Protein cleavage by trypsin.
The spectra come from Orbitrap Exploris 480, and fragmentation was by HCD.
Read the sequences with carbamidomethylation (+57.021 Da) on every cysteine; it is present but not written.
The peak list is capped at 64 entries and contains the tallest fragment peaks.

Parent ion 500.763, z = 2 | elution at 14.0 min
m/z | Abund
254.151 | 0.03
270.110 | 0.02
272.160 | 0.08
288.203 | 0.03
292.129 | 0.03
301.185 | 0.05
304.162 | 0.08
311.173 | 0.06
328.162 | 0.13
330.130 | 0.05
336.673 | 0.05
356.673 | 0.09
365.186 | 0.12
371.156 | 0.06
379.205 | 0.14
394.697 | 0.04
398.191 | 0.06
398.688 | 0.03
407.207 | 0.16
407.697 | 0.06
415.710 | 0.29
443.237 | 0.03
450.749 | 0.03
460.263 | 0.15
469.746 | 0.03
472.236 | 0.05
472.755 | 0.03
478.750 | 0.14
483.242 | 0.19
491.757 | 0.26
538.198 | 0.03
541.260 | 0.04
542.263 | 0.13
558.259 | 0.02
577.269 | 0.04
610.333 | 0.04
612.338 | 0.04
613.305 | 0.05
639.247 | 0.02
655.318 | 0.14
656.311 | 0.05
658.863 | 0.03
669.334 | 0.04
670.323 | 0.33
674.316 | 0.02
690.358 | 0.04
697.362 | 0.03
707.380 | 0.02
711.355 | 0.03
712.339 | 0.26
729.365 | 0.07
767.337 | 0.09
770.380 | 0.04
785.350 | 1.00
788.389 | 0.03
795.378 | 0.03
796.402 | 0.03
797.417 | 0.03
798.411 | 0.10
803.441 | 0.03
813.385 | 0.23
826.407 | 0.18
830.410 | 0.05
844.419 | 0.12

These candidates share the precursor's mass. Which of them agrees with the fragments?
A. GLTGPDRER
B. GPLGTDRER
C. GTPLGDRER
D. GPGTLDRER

The answer is GLTGPDRER, option A.

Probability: 0.99
Marked peaks: y2+ = 304.162; y3+ = 460.263; y5++ = 336.673; y6+ = 729.365; y6++ = 365.186; y7+ = 830.410; y7++ = 415.710; b3+ = 272.160; b6+ = 541.260; b7+ = 697.362; b8+ = 826.407; y3-NH3+ = 443.237; y4-NH3+ = 558.259; y5-NH3+ = 655.318; y5-NH3++ = 328.162; y6-H2O+ = 711.355; y6-NH3+ = 712.339; y6-NH3++ = 356.673; y7-NH3+ = 813.385; b3-H2O+ = 254.151; b4-H2O+ = 311.173; a8+ = 798.411; p-H2O++ = 491.757; int. GPD = 270.110; int. TGPD = 371.156